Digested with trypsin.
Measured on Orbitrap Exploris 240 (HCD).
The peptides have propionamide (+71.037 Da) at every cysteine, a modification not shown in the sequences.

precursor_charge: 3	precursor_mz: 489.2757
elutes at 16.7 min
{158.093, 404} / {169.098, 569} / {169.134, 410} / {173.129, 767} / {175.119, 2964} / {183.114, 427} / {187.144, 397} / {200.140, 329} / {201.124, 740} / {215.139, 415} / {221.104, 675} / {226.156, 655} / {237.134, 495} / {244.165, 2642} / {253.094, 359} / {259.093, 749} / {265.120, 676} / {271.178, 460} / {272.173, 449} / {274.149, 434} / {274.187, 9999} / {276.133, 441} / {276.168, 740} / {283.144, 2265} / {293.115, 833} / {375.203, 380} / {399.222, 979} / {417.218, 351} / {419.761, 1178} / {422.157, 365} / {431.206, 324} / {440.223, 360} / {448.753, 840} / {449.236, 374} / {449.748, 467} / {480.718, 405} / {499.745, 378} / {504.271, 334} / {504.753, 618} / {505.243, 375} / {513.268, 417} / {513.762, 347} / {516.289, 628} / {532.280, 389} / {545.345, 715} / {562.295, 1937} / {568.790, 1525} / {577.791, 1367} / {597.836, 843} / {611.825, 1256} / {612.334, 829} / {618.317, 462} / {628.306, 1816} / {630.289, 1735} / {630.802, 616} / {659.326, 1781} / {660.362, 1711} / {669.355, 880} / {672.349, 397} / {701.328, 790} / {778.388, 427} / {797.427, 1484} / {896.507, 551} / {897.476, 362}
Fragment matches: 200.140 (a2); 226.156 (y2-H2O); 244.165 (y2); 276.168 (y5-H2O 2+); 419.761 (y7 2+); 513.268 (b4); 562.295 (b9 2+); 611.825 (b10 2+); 628.306 (b5); 660.362 (b11 2+); 897.476 (b7)
Rank 1: NLREDIRPEVPK
Estimated probability: 98%
Also possible: none close
PTMs: none
Molecular formula: C63H108N20O20
Theoretical neutral mass: 1464.8049 Da
Explained intensity: 22%
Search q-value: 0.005
Measured neutral mass: 1464.805 Da
Residues whose order the peaks leave open: N1-E4, I6-R7, P8-E9